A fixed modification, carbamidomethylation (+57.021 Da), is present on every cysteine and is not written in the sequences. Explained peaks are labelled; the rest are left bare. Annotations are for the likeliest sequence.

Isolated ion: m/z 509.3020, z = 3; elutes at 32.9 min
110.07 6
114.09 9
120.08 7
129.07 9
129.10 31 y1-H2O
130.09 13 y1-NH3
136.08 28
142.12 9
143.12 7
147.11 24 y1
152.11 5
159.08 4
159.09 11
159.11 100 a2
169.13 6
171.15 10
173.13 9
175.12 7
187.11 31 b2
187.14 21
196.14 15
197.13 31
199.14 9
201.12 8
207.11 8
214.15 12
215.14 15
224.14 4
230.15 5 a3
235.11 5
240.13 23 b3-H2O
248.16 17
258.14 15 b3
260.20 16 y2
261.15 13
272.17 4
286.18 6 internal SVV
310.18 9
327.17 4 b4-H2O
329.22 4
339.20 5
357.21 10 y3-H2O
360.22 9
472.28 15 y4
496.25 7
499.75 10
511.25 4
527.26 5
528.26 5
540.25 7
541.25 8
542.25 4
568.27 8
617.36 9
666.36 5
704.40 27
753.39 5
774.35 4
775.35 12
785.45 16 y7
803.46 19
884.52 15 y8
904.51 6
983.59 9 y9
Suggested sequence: SVASVVVVGQKPDIK - very strong
Molecular formula: C68H120N18O21 | Calculated monoisotopic mass: 1524.8875 Da | Precursor error: -2.2 ppm | Share of listed intensity explained: 42% | Bonds covered: 8 of 14 | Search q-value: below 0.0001 | Protein's organism: Phaeodactylum tricornutum | Measured neutral mass: 1524.884 Da

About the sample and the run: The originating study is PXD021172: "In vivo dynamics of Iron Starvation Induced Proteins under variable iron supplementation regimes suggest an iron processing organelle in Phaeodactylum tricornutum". This sample is of Phaeodactylum tricornutum origin. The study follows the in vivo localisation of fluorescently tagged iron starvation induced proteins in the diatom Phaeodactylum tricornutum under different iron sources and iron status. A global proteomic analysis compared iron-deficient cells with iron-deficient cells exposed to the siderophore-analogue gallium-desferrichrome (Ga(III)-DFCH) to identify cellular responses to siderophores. The peptides come from proteins digested with trypsin. The instrument was Q Exactive Plus.